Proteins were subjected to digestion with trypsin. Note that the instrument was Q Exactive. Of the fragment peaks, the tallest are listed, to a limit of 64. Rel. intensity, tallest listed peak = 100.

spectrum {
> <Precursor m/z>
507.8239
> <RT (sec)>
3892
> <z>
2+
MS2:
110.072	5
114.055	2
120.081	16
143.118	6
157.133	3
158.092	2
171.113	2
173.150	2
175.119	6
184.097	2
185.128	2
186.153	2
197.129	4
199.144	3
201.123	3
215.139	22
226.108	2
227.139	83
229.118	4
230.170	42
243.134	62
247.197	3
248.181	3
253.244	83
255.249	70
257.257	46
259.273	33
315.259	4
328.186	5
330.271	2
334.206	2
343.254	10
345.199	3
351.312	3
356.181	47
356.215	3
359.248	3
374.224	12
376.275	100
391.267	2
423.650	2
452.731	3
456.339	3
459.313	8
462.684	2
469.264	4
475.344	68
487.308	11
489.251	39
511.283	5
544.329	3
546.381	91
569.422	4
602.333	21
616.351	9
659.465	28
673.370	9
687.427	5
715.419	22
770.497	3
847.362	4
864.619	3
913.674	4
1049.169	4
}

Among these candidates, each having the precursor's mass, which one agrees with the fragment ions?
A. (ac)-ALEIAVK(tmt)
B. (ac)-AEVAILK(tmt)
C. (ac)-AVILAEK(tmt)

The answer is (ac)-ALEIAVK(tmt), option A. Matching b and y ions: 8 for A, 2 for B and 2 for C.

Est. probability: 99%
Matched peaks: 376.275: y_1, 475.344: y_2, 546.381: y_3, 659.465: y_4, 114.055: b_1, 227.139: b_2, 356.181: b_3, 469.264: b_4, 359.248: y_1-NH3, 770.497: y_5-H2O, 199.144: a_2, 328.186: a_3, 143.118: int AV-CO, 157.133: int IA-CO, 171.113: int AV, 185.128: int IA, 215.139: int LE-CO, 243.134: int LE, 356.215: int LEI, 230.170: tag ion